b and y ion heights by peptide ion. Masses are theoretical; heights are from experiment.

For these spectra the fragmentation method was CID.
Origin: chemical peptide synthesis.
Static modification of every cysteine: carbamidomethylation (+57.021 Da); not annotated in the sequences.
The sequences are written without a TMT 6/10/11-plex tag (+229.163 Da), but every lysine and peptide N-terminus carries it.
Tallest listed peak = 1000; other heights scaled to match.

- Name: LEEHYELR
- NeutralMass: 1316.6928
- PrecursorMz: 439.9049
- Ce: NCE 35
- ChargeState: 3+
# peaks
- 175.119 -- 60 y1
- 288.203 -- 180 y2
- 290.658 -- 20 y4^2+
- 343.254 -- 50 b1
- 359.188 -- 280 y5^2+
- 369.703 -- 660 b4^2+
- 417.246 -- 400 y3
- 423.709 -- 240 y6^2+
- 451.234 -- 80 b5^2+
- 472.297 -- 600 b2
- 515.756 -- 190 b6^2+
- 572.298 -- 80 b7^2+
- 580.309 -- 1000 y4
- 601.339 -- 600 b3
- 717.368 -- 20 y5
- 738.398 -- 110 b4

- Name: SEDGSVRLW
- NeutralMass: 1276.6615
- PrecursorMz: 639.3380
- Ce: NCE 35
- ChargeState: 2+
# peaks
- 205.097 -- 20 y1
- 317.202 -- 30 b1
- 318.181 -- 30 y2
- 359.206 -- 10 y6^2+
- 446.245 -- 110 b2
- 474.282 -- 40 y3
- 480.751 -- 370 b7^2+
- 537.293 -- 120 b8^2+
- 561.272 -- 1000 b3
- 573.351 -- 30 y4
- 618.293 -- 110 b4
- 660.383 -- 20 y5
- 705.325 -- 60 b5
- 717.404 -- 950 y6
- 804.394 -- 50 b6
- 832.431 -- 120 y7
- 961.474 -- 40 y8

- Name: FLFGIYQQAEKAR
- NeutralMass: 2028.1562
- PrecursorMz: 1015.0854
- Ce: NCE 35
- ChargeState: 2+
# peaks
- 377.239 -- 565 b1
- 490.323 -- 663 b2
- 603.414 -- 457 y3
- 611.841 -- 33 y8^2+
- 637.391 -- 478 b3
- 668.383 -- 33 y9^2+
- 694.413 -- 652 b4
- 696.893 -- 54 y10^2+
- 732.457 -- 130 y4
- 770.428 -- 120 y11^2+
- 803.494 -- 228 y5
- 807.497 -- 620 b5
- 826.970 -- 326 y12^2+
- 892.511 -- 207 b11^2+
- 928.030 -- 217 b12^2+
- 931.552 -- 217 y6
- 970.560 -- 326 b6
- 1059.611 -- 272 y7
- 1098.619 -- 196 b7
- 1222.674 -- 1000 y8
- 1226.677 -- 174 b8
- 1297.714 -- 98 b9
- 1335.758 -- 185 y9
- 1392.780 -- 935 y10
- 1426.757 -- 359 b10
- 1539.848 -- 674 y11
- 1652.932 -- 370 y12
- 1784.015 -- 65 b11
- 1855.052 -- 196 b12

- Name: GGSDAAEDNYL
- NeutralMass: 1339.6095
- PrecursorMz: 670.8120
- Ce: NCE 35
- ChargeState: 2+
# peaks
- 295.165 -- 286 y2
- 409.208 -- 143 y3
- 524.235 -- 714 y4
- 617.309 -- 571 b5
- 653.278 -- 714 y5
- 688.346 -- 857 b6
- 724.315 -- 143 y6
- 817.389 -- 1000 b7
- 932.416 -- 286 b8
- 1046.459 -- 1000 b9

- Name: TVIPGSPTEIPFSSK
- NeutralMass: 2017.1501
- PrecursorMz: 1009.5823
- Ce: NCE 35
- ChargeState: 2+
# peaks
- 331.218 -- 110 b1
- 376.276 -- 30 y1
- 430.286 -- 360 b2
- 463.308 -- 30 y2
- 543.370 -- 660 b3
- 550.340 -- 60 y3
- 569.321 -- 20 y8^2+
- 640.423 -- 10 b4
- 697.445 -- 60 b5
- 738.401 -- 50 y12^2+
- 784.477 -- 150 b6
- 794.461 -- 1000 y5
- 907.545 -- 150 y6
- 982.577 -- 20 b8
- 1036.588 -- 30 y7
- 1111.620 -- 160 b9
- 1137.635 -- 10 y8
- 1224.704 -- 270 b10
- 1234.688 -- 240 y9
- 1321.756 -- 40 b11
- 1378.742 -- 40 y11
- 1468.825 -- 10 b12
- 1475.794 -- 810 y12
- 1588.878 -- 60 y13
- 1687.947 -- 20 y14

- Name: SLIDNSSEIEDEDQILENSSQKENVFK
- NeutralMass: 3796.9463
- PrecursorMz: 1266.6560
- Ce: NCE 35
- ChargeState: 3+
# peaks
- 376.276 -- 60 y1
- 430.286 -- 240 b2
- 433.253 -- 10 y5^2+
- 523.344 -- 220 y2
- 543.370 -- 170 b3
- 611.882 -- 40 y6^2+
- 622.413 -- 100 y3
- 658.397 -- 800 b4
- 719.427 -- 130 y8^2+
- 736.456 -- 130 y4
- 762.943 -- 100 y9^2+
- 772.440 -- 110 b5
- 819.964 -- 390 y10^2+
- 859.472 -- 200 b6
- 865.498 -- 80 y5
- 884.486 -- 180 y11^2+
- 941.028 -- 380 y12^2+
- 946.504 -- 60 b7
- 997.570 -- 140 y13^2+
- 1061.599 -- 1000 y14^2+
- 1075.547 -- 360 b8
- 1119.113 -- 130 y15^2+
- 1183.634 -- 900 y16^2+
- 1188.631 -- 270 b9
- 1222.756 -- 200 y6
- 1241.147 -- 340 y17^2+
- 1305.669 -- 100 y18^2+
- 1317.674 -- 250 b10
- 1350.815 -- 50 y7
- 1362.211 -- 260 y19^2+
- 1432.700 -- 660 b11
- 1437.847 -- 80 y8
- 1467.235 -- 120 b22^2+
- 1470.248 -- 230 y21^2+
- 1513.764 -- 250 y22^2+
- 1524.879 -- 180 y9
- 1531.756 -- 230 b23^2+
- 1561.743 -- 430 b12
- 1570.785 -- 800 y23^2+
- 1588.778 -- 220 b24^2+
- 1628.299 -- 460 y24^2+
- 1638.312 -- 210 b25^2+
- 1638.922 -- 360 y10
- 1676.770 -- 610 b13
- 1684.841 -- 30 y25^2+
- 1711.846 -- 280 b26^2+
- 1741.383 -- 120 y26^2+
- 1767.964 -- 110 y11
- 1804.829 -- 110 b14
- 1881.048 -- 130 y12
- 1917.913 -- 110 b15
- 1994.132 -- 10 y13

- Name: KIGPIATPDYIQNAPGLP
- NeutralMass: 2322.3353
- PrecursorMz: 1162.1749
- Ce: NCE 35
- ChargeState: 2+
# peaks
- 383.229 -- 20 y4
- 587.428 -- 20 b1
- 676.421 -- 50 b9^2+
- 700.512 -- 30 b2
- 757.534 -- 40 b3
- 814.495 -- 80 b11^2+
- 878.524 -- 90 b12^2+
- 935.546 -- 230 b13^2+
- 967.670 -- 40 b5
- 971.064 -- 1000 b14^2+
- 1019.591 -- 30 b15^2+
- 1038.708 -- 80 b6
- 1048.101 -- 210 b16^2+
- 1104.643 -- 730 b17^2+
- 1139.755 -- 90 b7
- 1351.835 -- 60 b9
- 1514.898 -- 20 b10
- 1627.982 -- 40 b11
- 1756.041 -- 20 b12
- 1870.084 -- 20 b13
- 1941.121 -- 70 b14

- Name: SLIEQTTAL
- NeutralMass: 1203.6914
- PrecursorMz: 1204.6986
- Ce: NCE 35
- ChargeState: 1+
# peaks
- 430.286 -- 180 b2
- 543.370 -- 330 b3
- 672.413 -- 530 b4
- 800.472 -- 680 b5
- 901.519 -- 630 b6
- 1002.567 -- 730 b7
- 1073.604 -- 1000 b8

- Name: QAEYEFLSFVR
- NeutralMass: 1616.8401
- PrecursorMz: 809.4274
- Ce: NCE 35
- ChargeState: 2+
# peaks
- 274.187 -- 10 y2
- 358.229 -- 520 b1
- 421.256 -- 60 y3
- 429.266 -- 270 b2
- 508.288 -- 150 y4
- 530.777 -- 120 y8^2+
- 558.308 -- 650 b3
- 621.372 -- 120 y5
- 630.817 -- 10 y10^2+
- 721.372 -- 230 b4
- 768.440 -- 720 y6
- 850.414 -- 1000 b5
- 897.483 -- 190 y7
- 997.483 -- 490 b6
- 1060.546 -- 680 y8
- 1110.567 -- 390 b7
- 1189.589 -- 370 y9
- 1197.599 -- 270 b8
- 1260.626 -- 900 y10
- 1344.667 -- 70 b9
- 1443.736 -- 290 b10

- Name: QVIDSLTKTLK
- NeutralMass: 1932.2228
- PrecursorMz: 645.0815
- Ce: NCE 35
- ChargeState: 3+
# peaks
- 358.229 -- 206 b1
- 376.276 -- 165 y1
- 457.297 -- 155 b2
- 474.336 -- 82 y4^2+
- 489.360 -- 93 y2
- 524.860 -- 134 y5^2+
- 570.381 -- 93 b3
- 581.402 -- 52 y6^2+
- 590.407 -- 144 y3
- 624.918 -- 1000 y7^2+
- 672.419 -- 72 b8^2+
- 682.432 -- 175 y8^2+
- 685.408 -- 639 b4
- 722.942 -- 134 b9^2+
- 738.974 -- 320 y9^2+
- 772.440 -- 41 b5
- 779.484 -- 155 b10^2+
- 788.508 -- 320 y10^2+
- 885.524 -- 41 b6
- 947.665 -- 21 y4
- 986.572 -- 21 b7
- 1048.713 -- 31 y5
- 1248.829 -- 10 y7
- 1363.856 -- 10 y8

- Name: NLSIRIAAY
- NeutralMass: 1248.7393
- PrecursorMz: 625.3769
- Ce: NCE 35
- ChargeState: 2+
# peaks
- 182.081 -- 10 y1
- 253.118 -- 50 y2
- 344.213 -- 100 b1
- 407.261 -- 230 b5^2+
- 453.774 -- 10 y8^2+
- 457.297 -- 70 b2
- 463.803 -- 60 b6^2+
- 499.321 -- 190 b7^2+
- 534.840 -- 360 b8^2+
- 544.329 -- 1000 b3
- 593.341 -- 40 y5
- 657.413 -- 60 b4
- 706.425 -- 30 y6
- 793.457 -- 120 y7
- 813.514 -- 10 b5
- 906.541 -- 100 y8
- 997.636 -- 20 b7
- 1068.673 -- 10 b8

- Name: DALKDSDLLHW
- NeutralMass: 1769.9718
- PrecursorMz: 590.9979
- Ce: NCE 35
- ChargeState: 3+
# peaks
- 342.156 -- 70 y2
- 345.197 -- 10 b1
- 501.305 -- 110 b5^2+
- 529.318 -- 160 b3
- 568.324 -- 30 y4
- 602.335 -- 160 b7^2+
- 658.877 -- 160 b8^2+
- 713.898 -- 10 y10^2+
- 715.419 -- 1000 b9^2+
- 770.383 -- 30 y6
- 783.948 -- 90 b10^2+

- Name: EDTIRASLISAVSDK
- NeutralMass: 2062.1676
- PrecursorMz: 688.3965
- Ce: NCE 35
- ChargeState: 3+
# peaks
- 289.671 -- 10 y3^2+
- 359.213 -- 60 b1
- 376.276 -- 600 y1
- 422.740 -- 50 b5^2+
- 458.258 -- 50 b6^2+
- 474.240 -- 300 b2
- 491.303 -- 90 y2
- 501.775 -- 40 b7^2+
- 531.324 -- 60 y8^2+
- 558.317 -- 140 b8^2+
- 574.840 -- 50 y9^2+
- 575.287 -- 100 b3
- 578.335 -- 370 y3
- 610.358 -- 30 y10^2+
- 614.859 -- 190 b9^2+
- 658.375 -- 390 b10^2+
- 677.403 -- 260 y4
- 693.893 -- 170 b11^2+
- 743.427 -- 290 b12^2+
- 744.951 -- 90 y12^2+
- 748.440 -- 130 y5
- 786.943 -- 140 b13^2+
- 795.475 -- 630 y13^2+
- 835.472 -- 290 y6
- 844.473 -- 1000 b5
- 852.988 -- 90 y14^2+
- 915.510 -- 20 b6
- 948.556 -- 70 y7
- 1002.542 -- 20 b7
- 1061.640 -- 10 y8
- 1115.626 -- 30 b8
- 1148.672 -- 20 y9
- 1219.710 -- 90 y10
- 1228.710 -- 30 b9
- 1485.847 -- 10 b12